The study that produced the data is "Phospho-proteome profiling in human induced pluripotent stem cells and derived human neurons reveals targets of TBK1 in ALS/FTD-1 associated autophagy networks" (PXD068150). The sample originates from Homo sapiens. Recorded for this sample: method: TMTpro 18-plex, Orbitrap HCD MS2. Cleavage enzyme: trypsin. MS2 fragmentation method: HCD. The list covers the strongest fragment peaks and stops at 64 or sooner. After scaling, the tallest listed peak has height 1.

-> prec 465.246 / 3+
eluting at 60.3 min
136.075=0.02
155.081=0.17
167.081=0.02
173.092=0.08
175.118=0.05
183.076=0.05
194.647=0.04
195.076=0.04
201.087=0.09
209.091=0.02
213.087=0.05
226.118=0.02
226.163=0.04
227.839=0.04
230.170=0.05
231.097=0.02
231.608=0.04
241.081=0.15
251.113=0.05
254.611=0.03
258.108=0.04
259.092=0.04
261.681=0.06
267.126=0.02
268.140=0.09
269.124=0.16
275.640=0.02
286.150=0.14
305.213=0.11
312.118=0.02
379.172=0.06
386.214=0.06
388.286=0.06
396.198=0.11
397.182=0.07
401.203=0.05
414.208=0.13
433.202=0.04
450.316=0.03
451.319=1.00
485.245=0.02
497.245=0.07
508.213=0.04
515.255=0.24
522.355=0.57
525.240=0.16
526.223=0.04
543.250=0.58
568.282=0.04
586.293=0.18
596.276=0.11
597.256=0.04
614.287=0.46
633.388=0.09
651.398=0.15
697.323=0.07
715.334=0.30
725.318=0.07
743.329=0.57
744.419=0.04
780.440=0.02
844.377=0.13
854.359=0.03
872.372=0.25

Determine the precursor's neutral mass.
The expression (m/z − 1.00728) × 3 evaluates to 1392.716 Da.

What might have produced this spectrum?
#1 ERQEAEEAK[TMTpro], 99%

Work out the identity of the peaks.
451.319 y1+, 226.163 y1++, 522.355 y2+, 261.681 y2++, 651.398 y3+, 780.440 y4+, 286.150 b2+, 414.208 b3+, 543.250 b4+, 614.287 b5+, 743.329 b6+, 872.372 b7+, 633.388 y3-H2O+, 268.140 b2-H2O+, 269.124 b2-NH3+, 396.198 b3-H2O+, 397.182 b3-NH3+, 525.240 b4-H2O+, 526.223 b4-NH3+, 596.276 b5-H2O+, 597.256 b5-NH3+, 725.318 b6-H2O+, 854.359 b7-H2O+, 386.214 a3+, 515.255 a4+, 586.293 a5+, 715.334 a6+, 844.377 a7+, 173.092 int. EA-CO, 183.076 int. EA-H2O, 201.087 int. EA, 231.097 int. EE-CO, 241.081 int. EE-H2O, 258.108 int. QE, 259.092 int. EE, 485.245 int. RQEA, 305.213 cleaved tag

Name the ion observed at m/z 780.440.
m/z 780.440 = y4+; the last 4 residues (EEAK), charge 1+.